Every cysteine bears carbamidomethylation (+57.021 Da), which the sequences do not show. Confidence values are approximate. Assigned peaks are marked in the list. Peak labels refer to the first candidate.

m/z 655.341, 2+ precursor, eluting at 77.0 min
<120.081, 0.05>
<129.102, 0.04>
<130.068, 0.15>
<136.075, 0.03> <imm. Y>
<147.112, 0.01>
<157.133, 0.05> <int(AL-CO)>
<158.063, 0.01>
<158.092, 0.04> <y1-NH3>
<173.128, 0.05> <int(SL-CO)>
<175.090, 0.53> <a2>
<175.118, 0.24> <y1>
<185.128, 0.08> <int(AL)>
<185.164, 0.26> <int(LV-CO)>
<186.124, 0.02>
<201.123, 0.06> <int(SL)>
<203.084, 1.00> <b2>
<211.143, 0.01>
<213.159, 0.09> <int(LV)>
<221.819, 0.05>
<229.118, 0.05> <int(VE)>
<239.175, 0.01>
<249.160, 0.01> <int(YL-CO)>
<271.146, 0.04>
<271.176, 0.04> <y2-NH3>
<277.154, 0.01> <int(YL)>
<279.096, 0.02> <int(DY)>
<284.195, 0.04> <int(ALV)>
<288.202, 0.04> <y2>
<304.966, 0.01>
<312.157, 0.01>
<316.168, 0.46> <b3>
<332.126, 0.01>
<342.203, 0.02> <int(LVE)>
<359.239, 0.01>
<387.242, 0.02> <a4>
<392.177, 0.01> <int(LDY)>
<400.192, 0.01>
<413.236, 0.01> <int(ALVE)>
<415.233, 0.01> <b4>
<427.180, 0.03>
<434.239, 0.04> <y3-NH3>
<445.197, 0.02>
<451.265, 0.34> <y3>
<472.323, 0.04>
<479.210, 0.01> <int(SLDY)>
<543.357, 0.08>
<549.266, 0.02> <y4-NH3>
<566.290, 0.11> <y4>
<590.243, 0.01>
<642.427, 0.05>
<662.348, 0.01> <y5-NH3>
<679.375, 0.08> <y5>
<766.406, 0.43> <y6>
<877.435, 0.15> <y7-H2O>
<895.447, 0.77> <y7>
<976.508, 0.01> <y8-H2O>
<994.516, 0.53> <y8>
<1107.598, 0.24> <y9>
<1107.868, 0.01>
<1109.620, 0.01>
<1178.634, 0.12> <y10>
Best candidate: MALVESLDYLR
Probability: 99%
Elemental formula: C58H96N14O18S | Monoisotopic mass: 1308.6748 Da | Bond coverage: 10 of 10 | Source protein: Midasin (Mdn1, A2ANY6) | Residues: 4447-4457

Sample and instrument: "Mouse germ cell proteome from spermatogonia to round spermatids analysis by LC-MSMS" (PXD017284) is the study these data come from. Material from Mus musculus was analysed. Experimental condition: material: male germ cells; fraction: fraction 3. The proteins had been digested by trypsin. Instrument: Q Exactive HF, HCD.